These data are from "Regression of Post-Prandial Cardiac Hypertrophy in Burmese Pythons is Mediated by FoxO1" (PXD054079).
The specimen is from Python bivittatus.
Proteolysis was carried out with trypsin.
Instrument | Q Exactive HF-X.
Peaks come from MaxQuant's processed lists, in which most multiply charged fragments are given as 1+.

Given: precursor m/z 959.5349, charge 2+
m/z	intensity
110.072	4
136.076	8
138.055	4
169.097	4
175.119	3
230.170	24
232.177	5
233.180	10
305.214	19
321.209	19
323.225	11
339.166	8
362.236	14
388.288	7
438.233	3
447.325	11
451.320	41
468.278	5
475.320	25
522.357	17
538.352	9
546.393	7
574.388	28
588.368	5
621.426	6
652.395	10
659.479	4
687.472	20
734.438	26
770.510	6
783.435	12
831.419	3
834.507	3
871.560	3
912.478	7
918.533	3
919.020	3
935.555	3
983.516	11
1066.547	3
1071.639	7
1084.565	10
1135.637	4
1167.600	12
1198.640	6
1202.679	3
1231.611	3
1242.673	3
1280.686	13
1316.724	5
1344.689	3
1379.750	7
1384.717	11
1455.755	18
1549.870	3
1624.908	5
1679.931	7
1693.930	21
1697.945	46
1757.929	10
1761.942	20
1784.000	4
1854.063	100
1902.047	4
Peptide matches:
1. (+304.21)-GIVLM(+15.99)TAEMNSK(+304.21): 99%
Calculated monoisotopic mass: 1917.0561 Da
Error: -0.4 ppm
Explained intensity: 41%
Protein's organism: Python bivittatus
Measured neutral mass: 1917.055 Da
Order taken from the database: none
Peak annotations:
intact tag 305.214
b1 362.236
a2 447.325
y1 451.320
b2 475.320
y2 538.352
a3 546.393
b3 574.388
y3 652.395
a4 659.479
b4 687.472
b5-CH4SO 770.510
y4 783.435
b5 834.507
b6-CH4SO 871.560
y5 912.478
b6 935.555
y6 983.516
y7-H2O 1066.547
b8-CH4SO 1071.639
y7 1084.565
b8 1135.637
y8-CH4SO 1167.600
b9-CH4SO 1202.679
y9-CH4SO 1280.686
b10-CH4SO 1316.724
y9 1344.689
y10-CH4SO 1379.750